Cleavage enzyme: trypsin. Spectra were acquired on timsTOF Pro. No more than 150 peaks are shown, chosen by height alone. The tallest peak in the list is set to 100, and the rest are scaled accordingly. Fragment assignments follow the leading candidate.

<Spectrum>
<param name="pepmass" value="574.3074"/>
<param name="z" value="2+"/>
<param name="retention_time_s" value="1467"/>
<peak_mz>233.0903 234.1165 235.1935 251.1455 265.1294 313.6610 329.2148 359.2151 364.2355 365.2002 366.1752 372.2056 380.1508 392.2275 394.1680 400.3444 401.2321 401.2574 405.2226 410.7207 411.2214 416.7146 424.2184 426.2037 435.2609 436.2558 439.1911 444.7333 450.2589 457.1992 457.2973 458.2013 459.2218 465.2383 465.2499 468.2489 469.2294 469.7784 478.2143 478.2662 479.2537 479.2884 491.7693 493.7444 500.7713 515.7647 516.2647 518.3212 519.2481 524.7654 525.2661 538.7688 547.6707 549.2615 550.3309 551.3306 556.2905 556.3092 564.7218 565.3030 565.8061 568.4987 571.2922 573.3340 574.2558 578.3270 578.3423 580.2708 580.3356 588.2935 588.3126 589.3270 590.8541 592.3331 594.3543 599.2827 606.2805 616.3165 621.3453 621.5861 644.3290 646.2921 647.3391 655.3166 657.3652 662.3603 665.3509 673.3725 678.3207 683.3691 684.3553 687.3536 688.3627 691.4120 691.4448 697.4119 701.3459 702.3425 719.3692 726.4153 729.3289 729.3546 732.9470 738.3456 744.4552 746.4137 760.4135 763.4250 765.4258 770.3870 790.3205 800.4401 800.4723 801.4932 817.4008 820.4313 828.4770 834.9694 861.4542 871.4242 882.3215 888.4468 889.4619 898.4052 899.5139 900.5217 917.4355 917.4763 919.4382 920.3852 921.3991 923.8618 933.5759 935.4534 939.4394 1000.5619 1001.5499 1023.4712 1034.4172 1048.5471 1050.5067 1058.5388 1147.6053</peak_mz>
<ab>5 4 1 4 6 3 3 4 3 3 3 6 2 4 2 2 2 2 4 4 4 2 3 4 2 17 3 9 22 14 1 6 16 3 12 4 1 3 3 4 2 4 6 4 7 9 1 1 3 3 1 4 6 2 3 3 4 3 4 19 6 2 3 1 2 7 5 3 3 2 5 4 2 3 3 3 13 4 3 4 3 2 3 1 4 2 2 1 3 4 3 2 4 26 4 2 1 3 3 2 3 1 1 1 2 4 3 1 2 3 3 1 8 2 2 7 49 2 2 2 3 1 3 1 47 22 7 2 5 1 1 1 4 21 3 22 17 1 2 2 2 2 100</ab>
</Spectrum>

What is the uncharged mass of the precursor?
The value is 1146.600 Da, the product of (m/z − 1.00728) and 2.

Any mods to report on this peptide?
Nope.

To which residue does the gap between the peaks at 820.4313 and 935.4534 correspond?
The spacing comes out at 115.0221. That corresponds to aspartate (D), residue mass 115.0269.

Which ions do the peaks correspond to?
y4 (457.20); y6 +LL (683.37); y7 +H (820.43); y7++ (410.72); y8 +D (935.45); y9 +I (1048.55); y9++ (524.77); b4 (465.25); b5 +L (578.33); b6 +L (691.41); b7 +H (828.48); b8 +A (899.51); b8++ (450.26); b9 +T (1000.56); y4-H2O (439.19); y6-H2O (665.35); y8-H2O (917.44); y8-H2O++ (459.22); y9-H2O++ (515.76); b9-H2O++ (491.77); a5 (550.33); prec-H2O++ (565.30); prec (1147.61); HLL internal (364.24); IDH internal (366.18); y7++ isotope (411.22); y4 isotope (458.20); y9-H2O++ isotope (516.26); y9++ isotope (525.27); prec-H2O++ isotope (565.81); b8 isotope (900.52)

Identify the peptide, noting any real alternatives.
VIDHLLHATE
Match confidence: confident, 99%

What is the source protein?
GntR-family transcriptional regulator (CCNA_02904, A0A0H3CAZ4), residues 216 to 225.

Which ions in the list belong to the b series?
b4, b5, b6, b7, b8 and b9.